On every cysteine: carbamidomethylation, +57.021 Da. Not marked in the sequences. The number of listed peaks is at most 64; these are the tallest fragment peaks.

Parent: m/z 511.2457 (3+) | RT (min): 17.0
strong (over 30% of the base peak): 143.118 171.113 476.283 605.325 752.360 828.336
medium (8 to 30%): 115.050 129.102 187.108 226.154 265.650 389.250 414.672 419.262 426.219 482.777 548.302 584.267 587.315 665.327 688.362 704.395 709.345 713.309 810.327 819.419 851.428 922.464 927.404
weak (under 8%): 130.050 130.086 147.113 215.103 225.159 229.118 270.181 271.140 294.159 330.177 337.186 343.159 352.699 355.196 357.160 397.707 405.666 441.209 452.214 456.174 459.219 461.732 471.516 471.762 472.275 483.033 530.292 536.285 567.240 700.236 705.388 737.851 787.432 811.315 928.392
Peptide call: KPENDEDVESK(gg)K, secure
Mods: a diglycine remnant of ubiquitin on K11
Chemical formula: C62H102N18O27
Precursor mass error: -0.6 ppm
Intensity explained: 57%
Bonds covered: 9 of 11
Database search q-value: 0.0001
Protein: Zinc transporter ZIP6 (Slc39a6, Q8C145)
Position in protein: 467-478
Taxon: Mus musculus
Precursor neutral mass: 1530.715 Da
Stretches of unproven order: K1-P2, N4-D5
Assigned peaks: 147.113 -> y(1) | 389.250 -> y(2) | 476.283 -> y(3) | 605.325 -> y(4) | 704.395 -> y(5) | 352.699 -> y(5)++ | 819.419 -> y(6) | 226.154 -> b(2) | 355.196 -> b(3) | 584.267 -> b(5) | 713.309 -> b(6) | 357.160 -> b(6)++ | 828.336 -> b(7) | 414.672 -> b(7)++ | 927.404 -> b(8) | 129.102 -> y(1)-H2O | 130.086 -> y(1)-NH3 | 587.315 -> y(4)-H2O | 294.159 -> y(4)-H2O++ | 337.186 -> b(3)-H2O | 452.214 -> b(4)-NH3 | 567.240 -> b(5)-NH3 | 810.327 -> b(7)-H2O | 811.315 -> b(7)-NH3 | 405.666 -> b(7)-H2O++ | 187.108 -> int. DV-CO | 215.103 -> int. DV | 229.118 -> int. VE | 330.177 -> int. SK(gg) | 441.209 -> int. ESK(gg)-H2O | 456.174 -> int. PEND | 459.219 -> int. ESK(gg)

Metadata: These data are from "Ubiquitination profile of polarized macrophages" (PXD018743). The sample material stems from Mus musculus. The sample: material: macrophages; treatment: vehicle (PBS); extract: K-ε-GG ubiquitin remnant peptide enrichment. Digestion was done with trypsin. Fragmentation: HCD; instrument: Q Exactive.